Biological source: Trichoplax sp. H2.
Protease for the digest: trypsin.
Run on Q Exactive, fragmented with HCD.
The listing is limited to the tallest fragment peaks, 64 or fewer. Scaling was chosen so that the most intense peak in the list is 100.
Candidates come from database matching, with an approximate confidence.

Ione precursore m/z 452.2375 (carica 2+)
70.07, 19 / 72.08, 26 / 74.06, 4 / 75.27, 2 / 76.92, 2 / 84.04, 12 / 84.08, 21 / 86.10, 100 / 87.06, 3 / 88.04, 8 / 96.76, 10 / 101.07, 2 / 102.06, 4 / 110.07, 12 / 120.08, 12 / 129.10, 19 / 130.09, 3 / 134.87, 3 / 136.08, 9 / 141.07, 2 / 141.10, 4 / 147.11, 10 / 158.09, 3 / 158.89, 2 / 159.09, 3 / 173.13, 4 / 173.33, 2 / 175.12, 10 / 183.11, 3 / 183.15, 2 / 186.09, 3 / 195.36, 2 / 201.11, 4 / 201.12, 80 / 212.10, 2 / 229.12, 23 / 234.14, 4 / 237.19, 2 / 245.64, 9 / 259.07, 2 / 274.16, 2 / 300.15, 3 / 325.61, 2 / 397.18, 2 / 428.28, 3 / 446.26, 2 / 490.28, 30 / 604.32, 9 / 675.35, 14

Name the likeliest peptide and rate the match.
DLANPAFR, good

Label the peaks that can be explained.
70.07 imm P, 86.10 imm L/I, 87.06 imm N, 88.04 a1, 120.08 imm F, 158.09 y1-NH3, 175.12 y1, 186.09 internal-AN, 201.12 a2, 212.10 internal-NP, 229.12 b2, 245.64 y4++, 300.15 b3, 490.28 y4, 604.32 y5, 675.35 y6

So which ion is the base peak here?
m/z 86.10 is identified as imm L/I, representing the immonium ion of leucine or isoleucine.

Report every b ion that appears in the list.
b2 and b3.

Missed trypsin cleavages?
None present.